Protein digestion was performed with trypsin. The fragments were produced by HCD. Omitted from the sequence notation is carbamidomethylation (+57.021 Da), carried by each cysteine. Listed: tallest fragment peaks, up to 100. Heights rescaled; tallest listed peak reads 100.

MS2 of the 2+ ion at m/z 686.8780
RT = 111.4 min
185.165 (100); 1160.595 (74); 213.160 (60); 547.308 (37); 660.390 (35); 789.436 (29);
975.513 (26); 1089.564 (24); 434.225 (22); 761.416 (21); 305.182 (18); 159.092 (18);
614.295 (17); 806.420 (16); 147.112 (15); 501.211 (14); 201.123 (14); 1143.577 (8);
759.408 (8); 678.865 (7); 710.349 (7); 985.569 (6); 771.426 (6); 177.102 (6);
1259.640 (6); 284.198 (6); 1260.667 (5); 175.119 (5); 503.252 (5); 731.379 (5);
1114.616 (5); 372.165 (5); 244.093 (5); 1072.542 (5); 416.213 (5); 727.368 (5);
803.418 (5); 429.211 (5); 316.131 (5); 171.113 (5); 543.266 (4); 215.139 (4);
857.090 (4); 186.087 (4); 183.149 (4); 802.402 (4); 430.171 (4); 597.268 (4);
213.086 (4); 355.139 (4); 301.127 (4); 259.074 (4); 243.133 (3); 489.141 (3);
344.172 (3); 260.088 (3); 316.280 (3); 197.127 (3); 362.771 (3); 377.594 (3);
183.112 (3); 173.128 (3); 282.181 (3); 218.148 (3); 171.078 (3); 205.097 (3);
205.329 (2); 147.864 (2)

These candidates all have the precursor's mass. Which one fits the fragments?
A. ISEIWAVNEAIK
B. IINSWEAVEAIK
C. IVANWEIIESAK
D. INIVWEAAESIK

The answer is IVANWEIIESAK, option C.

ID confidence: 99%
Annotated peaks:
m/z 147.112: y1
m/z 159.092: W immonium
m/z 171.113: internal VA
m/z 185.165: a2
m/z 186.087: internal AN
m/z 201.123: y2-NH3
m/z 213.160: b2
m/z 215.139: internal EI-CO
m/z 218.148: y2
m/z 243.133: internal EI
m/z 284.198: b3
m/z 301.127: internal NW
m/z 305.182: y3
m/z 316.131: internal WE
m/z 372.165: internal ANW
m/z 416.213: y4-H2O
m/z 429.211: internal WEI
m/z 430.171: internal NWE
m/z 434.225: y4
m/z 501.211: internal ANWE
m/z 547.308: y5
m/z 660.390: y6
m/z 771.426: y7-H2O
m/z 789.436: y7
m/z 975.513: y8
m/z 1072.542: y9-NH3
m/z 1089.564: y9
m/z 1143.577: y10-NH3
m/z 1160.595: y10